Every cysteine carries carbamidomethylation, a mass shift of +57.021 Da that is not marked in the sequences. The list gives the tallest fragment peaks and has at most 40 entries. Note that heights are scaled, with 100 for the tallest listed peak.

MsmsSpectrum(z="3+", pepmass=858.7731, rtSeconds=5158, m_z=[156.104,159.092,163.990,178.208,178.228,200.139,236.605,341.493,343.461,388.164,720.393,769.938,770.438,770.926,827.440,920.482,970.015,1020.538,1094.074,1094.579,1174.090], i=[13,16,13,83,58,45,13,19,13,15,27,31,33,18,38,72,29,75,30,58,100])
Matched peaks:
y(11)^2 720.39
y(13)^2 +DV 827.44
y(14)^2 +W 920.48
y(15)^2 +V 970.02
y(16)^2 +T 1020.54
y(17)^2 +F 1094.07
y(18)^2 +C 1174.09
b(3) +NIC 388.16
a(2) 200.14
imm. W 159.09
y(17)^2 isotope 1094.58
Best candidate: NICFTVWDVGGQDK[+114.0429]IRPLWR
Chance of being right: 0.90
Mods: a diglycine remnant of ubiquitin on K14; Chemical formula: C116H176N34O31S; Calculated monoisotopic mass: 2573.2961 Da; Intensity explained: 63%; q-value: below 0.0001; Source protein: ADP-ribosylation factor 5 (ARF5, P84085); Organism: Homo sapiens; Measured neutral mass: 2573.297 Da; Stretches of unproven order: N1-I2, D8-V9, G10-R20

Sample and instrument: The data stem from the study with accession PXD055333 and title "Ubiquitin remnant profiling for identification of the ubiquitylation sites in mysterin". Taxon: Homo sapiens. The sample: strain: HEK293T; material: cells; genotype: mysterin RING finger and RZ finger mutant (H4014N/H4509A) overexpression; extract: K-ε-GG ubiquitin remnant peptide enrichment. Digest: trypsin. Data were collected with HCD fragmentation on Orbitrap Fusion Lumos.